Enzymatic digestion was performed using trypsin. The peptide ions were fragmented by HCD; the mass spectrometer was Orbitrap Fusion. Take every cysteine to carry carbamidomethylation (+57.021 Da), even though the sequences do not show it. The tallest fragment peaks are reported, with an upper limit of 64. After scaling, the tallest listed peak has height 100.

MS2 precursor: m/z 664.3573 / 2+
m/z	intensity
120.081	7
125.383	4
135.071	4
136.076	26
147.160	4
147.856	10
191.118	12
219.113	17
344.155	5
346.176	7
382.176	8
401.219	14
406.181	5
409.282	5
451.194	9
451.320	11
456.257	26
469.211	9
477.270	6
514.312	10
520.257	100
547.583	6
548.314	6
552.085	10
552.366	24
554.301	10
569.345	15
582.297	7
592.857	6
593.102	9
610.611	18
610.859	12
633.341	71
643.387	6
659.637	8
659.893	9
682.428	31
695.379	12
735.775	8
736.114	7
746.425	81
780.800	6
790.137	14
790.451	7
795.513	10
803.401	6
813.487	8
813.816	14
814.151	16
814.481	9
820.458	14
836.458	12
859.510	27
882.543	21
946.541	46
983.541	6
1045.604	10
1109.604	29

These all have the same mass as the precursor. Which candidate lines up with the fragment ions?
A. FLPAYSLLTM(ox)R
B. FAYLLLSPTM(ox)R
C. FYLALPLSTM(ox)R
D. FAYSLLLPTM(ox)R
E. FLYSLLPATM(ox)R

It is D, FAYSLLLPTM(ox)R.

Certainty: 99%
Explained peaks: 120.081 [F immonium], 136.076 [Y immonium], 191.118 [a2], 219.113 [b2], 382.176 [b3], 406.181 [y3-NH3], 451.194 [b4-H2O], 456.257 [y4-CH4SO], 469.211 [b4], 477.270 [internal YSLL], 520.257 [y4], 554.301 [a5], 569.345 [y5-CH4SO], 582.297 [b5], 633.341 [y5], 682.428 [y6-CH4SO], 695.379 [b6], 746.425 [y6], 790.451 [b7-H2O], 795.513 [y7-CH4SO], 859.510 [y7], 882.543 [y8-CH4SO], 946.541 [y8], 1045.604 [y9-CH4SO], 1109.604 [y9]